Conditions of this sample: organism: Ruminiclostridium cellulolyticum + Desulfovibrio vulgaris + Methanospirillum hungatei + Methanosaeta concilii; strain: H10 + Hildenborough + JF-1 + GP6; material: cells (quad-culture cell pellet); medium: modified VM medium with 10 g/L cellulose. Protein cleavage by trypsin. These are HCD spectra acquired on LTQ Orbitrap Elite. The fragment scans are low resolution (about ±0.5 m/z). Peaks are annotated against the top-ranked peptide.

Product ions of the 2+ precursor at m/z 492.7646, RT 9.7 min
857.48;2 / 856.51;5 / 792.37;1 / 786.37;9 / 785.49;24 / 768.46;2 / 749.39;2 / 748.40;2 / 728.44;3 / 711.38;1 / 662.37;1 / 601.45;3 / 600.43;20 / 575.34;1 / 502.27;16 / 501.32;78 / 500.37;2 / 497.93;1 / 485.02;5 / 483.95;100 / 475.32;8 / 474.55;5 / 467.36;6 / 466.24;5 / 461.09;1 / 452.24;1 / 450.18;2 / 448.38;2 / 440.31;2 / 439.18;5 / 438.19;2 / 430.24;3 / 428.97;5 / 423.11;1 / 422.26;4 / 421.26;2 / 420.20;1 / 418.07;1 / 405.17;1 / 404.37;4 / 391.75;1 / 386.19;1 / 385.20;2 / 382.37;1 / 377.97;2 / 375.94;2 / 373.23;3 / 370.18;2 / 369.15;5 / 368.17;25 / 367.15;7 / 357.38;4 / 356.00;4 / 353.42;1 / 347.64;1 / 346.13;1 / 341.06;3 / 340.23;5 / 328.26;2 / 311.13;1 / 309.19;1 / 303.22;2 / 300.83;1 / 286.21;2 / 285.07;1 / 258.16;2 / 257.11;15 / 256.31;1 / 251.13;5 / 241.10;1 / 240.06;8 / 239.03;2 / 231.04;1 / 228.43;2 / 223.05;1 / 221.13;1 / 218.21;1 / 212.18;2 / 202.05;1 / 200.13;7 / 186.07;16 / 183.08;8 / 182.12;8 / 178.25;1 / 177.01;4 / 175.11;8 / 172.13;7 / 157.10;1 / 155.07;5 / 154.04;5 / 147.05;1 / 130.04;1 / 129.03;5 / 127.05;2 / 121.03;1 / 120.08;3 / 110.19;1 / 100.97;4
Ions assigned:
parent-H2O 2+ 483.95
y4 501.32
b4-NH3 368.17
y7 785.49
y5 600.43
y4 M+1 502.27
b3 257.11
y7 M+1 786.37
b2-NH3 183.08
b2-H2O 182.12
y1 175.11
b3-NH3 240.06
a2 172.13
b4-H2O 367.15
b2 200.13
b4-NH3 M+1 369.15
y4 2+ 251.13
b5-H2O 466.24
y8 856.51
y3 404.37
y6 728.44
y5 M+1 601.45
b4 385.20
b3-H2O 239.03
y2-NH3 286.21
y8 M+1 857.48
y3 M+1 405.17
Call: QAGQVPTQR [99%]
Mass error: -0.2 ppm
Source protein: Endoglucanase F (celCCF, P37698)
Position in protein: 627-635
Taxon: Ruminiclostridium cellulolyticum
Measured neutral mass: 983.515 Da
Termini: one end was not made by the enzyme